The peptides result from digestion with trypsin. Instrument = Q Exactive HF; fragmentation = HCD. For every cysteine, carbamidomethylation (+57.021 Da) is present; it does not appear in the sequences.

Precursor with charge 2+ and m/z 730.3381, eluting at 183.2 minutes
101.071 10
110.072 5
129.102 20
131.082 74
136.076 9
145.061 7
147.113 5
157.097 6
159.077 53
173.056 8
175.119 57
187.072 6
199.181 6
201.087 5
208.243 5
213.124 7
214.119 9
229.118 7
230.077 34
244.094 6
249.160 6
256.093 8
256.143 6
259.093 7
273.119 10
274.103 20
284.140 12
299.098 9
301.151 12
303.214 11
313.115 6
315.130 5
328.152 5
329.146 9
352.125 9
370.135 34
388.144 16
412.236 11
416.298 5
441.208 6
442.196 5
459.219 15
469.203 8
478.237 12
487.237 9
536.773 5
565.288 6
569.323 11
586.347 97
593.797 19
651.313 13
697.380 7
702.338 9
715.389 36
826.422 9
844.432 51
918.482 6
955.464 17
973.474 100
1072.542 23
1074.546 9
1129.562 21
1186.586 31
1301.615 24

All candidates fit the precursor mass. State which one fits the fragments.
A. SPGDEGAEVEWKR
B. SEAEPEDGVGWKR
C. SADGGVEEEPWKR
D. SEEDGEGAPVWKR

C.

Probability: 0.99
Matched peaks:
y7 973.474
y4 586.347
a2 131.082
y1 175.119
b2 159.077
y6 844.432
y5 715.389
int. DGG 230.077
b5-H2O 370.135
y10 1186.586
y11 1301.615
y8 1072.542
y9 1129.562
int. GV-CO 129.102
b3 274.103
y10^2+ 593.797
y7-H2O 955.464
b5 388.144
y11^2+ 651.313
int. PW 284.140
y7-H2O^2+ 478.237
y2 303.214
y4-NH3 569.323
int. PWK 412.236
int. GGV 214.119
int. DGGV 329.146
y6-H2O 826.422
y7^2+ 487.237
b6-H2O 469.203
b3-H2O 256.093
int. DG 173.056
int. VE 229.118
int. EE 259.093
y5-H2O 697.380
int. DG-CO 145.061
b4-H2O 313.115
int. AD 187.072
int. ADG 244.094
int. PW-CO 256.143
int. GV 157.097
y9^2+ 565.288
y8^2+ 536.773